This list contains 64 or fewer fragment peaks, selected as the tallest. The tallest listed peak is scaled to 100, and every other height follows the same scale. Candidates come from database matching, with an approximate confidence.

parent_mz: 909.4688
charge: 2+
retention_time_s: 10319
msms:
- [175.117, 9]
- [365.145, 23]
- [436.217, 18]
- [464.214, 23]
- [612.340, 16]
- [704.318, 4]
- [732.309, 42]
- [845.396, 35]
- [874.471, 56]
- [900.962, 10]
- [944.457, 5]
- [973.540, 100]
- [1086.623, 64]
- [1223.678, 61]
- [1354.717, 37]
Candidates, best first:
* YSNVMHIVSNVTGQLR (fairly confident)
Mods: none
Molecular formula: C78H128N24O24S
Precursor error: -1.3 ppm
Share of listed intensity explained: 100%
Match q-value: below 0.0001
From protein: Anthranilate synthase component 1 (trpE, Q88QS1)
Position in protein: 367-382
Organism: Pseudomonas putida
Measured neutral mass: 1816.923 Da
Stretches of unproven order: Y1-N3, S9-L15
What each peak is:
m/z 973.540: y9
m/z 1086.623: y10
m/z 1223.678: y11
m/z 874.471: y8
m/z 732.309: b6
m/z 1354.717: y12
m/z 845.396: b7
m/z 464.214: b4
m/z 365.145: b3
m/z 436.217: a4
m/z 612.340: y11++
m/z 900.962: precursor-NH3++
m/z 175.117: y1
m/z 944.457: b8
m/z 704.318: a6

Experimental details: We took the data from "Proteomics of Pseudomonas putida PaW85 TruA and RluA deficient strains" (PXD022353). Organism(s): Pseudomonas putida KT2440. Recorded for this sample: strain: PaW85 (KT2440 isogenic); material: whole cells; genotype: rluA deletion; medium: M9 glucose + casamino acids; time: mid-log phase. Cleavage enzyme: trypsin. What were the spectra measured on? LTQ Orbitrap XL.